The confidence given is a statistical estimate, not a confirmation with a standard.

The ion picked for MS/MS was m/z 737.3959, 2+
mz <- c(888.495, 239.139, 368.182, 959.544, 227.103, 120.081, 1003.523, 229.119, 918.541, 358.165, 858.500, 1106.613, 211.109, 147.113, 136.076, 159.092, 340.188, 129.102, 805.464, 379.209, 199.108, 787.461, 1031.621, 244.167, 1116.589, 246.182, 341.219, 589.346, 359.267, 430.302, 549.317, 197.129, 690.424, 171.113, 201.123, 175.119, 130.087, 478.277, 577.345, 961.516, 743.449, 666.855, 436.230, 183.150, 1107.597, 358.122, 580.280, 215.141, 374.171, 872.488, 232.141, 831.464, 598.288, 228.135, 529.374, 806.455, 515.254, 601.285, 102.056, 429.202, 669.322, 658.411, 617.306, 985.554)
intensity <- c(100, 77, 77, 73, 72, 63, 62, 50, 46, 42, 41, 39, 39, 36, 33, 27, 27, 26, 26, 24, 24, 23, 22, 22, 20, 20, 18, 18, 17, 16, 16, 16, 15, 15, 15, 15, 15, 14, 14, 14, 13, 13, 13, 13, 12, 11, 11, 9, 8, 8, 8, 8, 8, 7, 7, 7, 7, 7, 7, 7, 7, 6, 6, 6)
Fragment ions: y1 +K (147.113), y2 +V (246.182), y3 +L (359.267), y4 +A (430.302), y5 +V (529.374), y6 +E (658.411), y7 +E (787.461), y8 +A (858.500), y9 +T (959.544), y10 +F (1106.613), y12++ +PE (666.855), b2 +[+27.9949]-LP (239.139), b3 +E (368.182), b4 +F (515.254), y1-H2O (129.102), y1-NH3 (130.087), b5-H2O (598.288), b6-H2O (669.322), a3 (340.188), int. EEV (358.165), int. PEF (374.171), int. AEEV (429.202), E immonium (102.056), F immonium (120.081)
Candidate: [+27.9949]-LPEFTAEEVALVK (90%)
Calculated monoisotopic mass: 1472.7763 Da | Precursor error: +0.7 ppm | Share of listed intensity explained: 43% | Cleavages seen: 12 of 12 | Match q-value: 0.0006 | Organism: Sordaria macrospora | Neutral mass: 1472.777 Da

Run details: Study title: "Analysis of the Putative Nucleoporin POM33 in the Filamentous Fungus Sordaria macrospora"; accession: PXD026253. This one is from Sordaria macrospora. Sample details: material: mycelium; medium: biomalt maize medium (BMM), liquid; time: 3 days growth; extract: anti-TagRFP-T pulldown, in-gel tryptic digest. Digested with trypsin. The instrument used was Q Exactive HF. Fragments with a clear isotope pattern were recalculated as singly charged ions.